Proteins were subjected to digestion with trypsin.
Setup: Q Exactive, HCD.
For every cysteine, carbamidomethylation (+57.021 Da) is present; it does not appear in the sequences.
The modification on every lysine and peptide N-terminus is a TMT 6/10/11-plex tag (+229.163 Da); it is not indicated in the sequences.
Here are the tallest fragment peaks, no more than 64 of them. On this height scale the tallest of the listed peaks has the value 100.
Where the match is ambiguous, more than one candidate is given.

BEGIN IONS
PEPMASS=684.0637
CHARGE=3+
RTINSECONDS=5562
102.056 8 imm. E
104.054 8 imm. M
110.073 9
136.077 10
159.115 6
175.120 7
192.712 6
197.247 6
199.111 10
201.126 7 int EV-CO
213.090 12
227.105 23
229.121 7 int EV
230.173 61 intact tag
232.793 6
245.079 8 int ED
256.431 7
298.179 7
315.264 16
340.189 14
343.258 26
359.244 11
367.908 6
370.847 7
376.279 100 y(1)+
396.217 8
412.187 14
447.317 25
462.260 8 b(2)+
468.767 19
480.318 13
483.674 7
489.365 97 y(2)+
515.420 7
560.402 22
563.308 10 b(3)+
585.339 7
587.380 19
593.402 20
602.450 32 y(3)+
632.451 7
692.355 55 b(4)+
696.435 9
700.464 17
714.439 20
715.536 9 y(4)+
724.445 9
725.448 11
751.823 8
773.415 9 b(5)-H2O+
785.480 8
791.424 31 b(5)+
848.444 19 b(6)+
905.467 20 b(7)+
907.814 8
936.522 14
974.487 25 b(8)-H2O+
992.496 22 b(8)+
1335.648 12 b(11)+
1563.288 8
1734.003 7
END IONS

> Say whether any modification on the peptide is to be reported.
No, none.

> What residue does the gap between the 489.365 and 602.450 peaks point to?
The match is leucine or isoleucine (L/I): gap 113.085, residue mass 113.084.

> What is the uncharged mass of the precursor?
2049.169 Da. Working: subtract the proton mass 1.00728 from the m/z, then multiply by 3.

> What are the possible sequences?
TMTEVGGSVEDLILK
Chance of being right: 99%
Probably co-isolated: IHIMPDIPEIVLAK (3+, m/z 683.09): y(2)+ 447.32, b(2)+ 480.32, y(3)+ 560.40, b(3)+ 593.40, b(4)+ 724.45, b(6)+ 936.52